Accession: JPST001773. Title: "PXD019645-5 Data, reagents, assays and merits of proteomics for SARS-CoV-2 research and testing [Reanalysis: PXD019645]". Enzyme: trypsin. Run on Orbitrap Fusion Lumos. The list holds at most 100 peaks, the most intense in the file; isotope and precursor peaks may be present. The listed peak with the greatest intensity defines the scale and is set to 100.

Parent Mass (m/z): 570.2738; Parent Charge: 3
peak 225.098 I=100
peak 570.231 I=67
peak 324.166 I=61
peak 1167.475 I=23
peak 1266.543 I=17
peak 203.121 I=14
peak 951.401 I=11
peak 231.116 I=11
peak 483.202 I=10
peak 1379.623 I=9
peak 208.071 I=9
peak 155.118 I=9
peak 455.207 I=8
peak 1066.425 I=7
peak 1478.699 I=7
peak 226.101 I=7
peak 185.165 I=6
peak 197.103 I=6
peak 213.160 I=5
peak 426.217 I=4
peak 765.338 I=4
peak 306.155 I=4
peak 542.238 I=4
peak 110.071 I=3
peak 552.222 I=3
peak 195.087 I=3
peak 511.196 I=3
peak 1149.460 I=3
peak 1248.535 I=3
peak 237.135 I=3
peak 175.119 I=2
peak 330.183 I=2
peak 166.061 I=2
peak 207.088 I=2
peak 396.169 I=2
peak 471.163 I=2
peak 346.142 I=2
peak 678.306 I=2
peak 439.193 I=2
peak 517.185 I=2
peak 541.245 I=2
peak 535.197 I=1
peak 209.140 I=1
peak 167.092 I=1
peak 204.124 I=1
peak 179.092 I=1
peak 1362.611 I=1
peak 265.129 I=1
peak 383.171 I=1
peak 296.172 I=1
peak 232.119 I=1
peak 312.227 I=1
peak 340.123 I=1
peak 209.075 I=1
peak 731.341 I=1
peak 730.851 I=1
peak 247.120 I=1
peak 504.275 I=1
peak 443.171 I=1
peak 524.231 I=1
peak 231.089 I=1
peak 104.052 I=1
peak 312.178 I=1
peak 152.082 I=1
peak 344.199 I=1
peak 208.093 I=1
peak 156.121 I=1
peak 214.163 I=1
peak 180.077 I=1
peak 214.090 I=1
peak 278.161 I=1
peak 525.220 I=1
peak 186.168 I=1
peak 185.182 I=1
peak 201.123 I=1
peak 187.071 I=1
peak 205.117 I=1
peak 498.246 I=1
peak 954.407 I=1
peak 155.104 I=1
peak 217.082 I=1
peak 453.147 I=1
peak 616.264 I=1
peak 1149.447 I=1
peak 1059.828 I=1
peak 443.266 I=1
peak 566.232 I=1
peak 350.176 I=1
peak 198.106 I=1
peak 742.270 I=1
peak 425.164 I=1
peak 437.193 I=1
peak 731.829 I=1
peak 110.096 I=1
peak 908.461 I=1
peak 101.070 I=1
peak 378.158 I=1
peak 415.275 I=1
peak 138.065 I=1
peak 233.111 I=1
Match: VMVIVTDGESHDNHR
Confidence: 99%
Other contenders: n/a
Modified residues: none
Formula: C70H113N23O25S
Bond coverage: 12 of 14
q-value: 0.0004
Precursor neutral mass: 1707.800 Da
Order taken from the database: V1-M2, G8-E9
Matched peaks: y1 +R (175.12), y2 +H (312.18), y3 +N (426.22), y4 +D (541.25), y5 +H (678.31), y6 +S (765.34), y6++ (383.17), y8 +GE (951.40), y9 +D (1066.43), y10 +T (1167.48), y11 +V (1266.54), y12 +I (1379.62), y13 +V (1478.70), b2 +VM (231.12), b3 +V (330.18), b4 +I (443.27), y10-H2O (1149.46), y11-H2O (1248.54), y12-NH3 (1362.61), y13-H2O++ (730.85), y13-NH3++ (731.34), a2 (203.12), a4 (415.28), internal VIV (312.23), internal SHD (340.12), internal MVI (344.20), imm M (104.05), imm H (110.07), a2 iso1 (204.12), b2 iso1 (232.12)